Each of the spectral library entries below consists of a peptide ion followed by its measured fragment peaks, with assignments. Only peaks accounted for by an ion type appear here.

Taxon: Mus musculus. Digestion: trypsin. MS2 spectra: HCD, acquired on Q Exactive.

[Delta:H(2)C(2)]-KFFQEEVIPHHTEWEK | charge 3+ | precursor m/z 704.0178
- mz[147.1124] = 28 y1
- mz[155.1176] = 20 b1
- mz[159.0911] = 100 immonium W
- mz[258.1442] = 10 y2-H2O
- mz[310.2115] = 12 internal VIP
- mz[418.2028] = 8 b6++
- mz[483.7227] = 13 y7++
- mz[532.2510] = 25 y8++
- mz[560.2870] = 10 b4-NH3
- mz[602.2662] = 9 internal PHHTE
- mz[689.3248] = 8 b5-NH3
- mz[692.3254] = 15 y5
- mz[818.3739] = 16 b6-NH3
- mz[829.3845] = 35 y6
- mz[835.3979] = 25 b6
- mz[917.4406] = 10 b7-NH3
- mz[934.4653] = 29 b7
- mz[966.4407] = 16 y7
- mz[1045.4830] = 11 y8-H2O
- mz[1047.5510] = 9 b8
- mz[1063.4948] = 53 y8
Estimated confidence: fairly high, 85%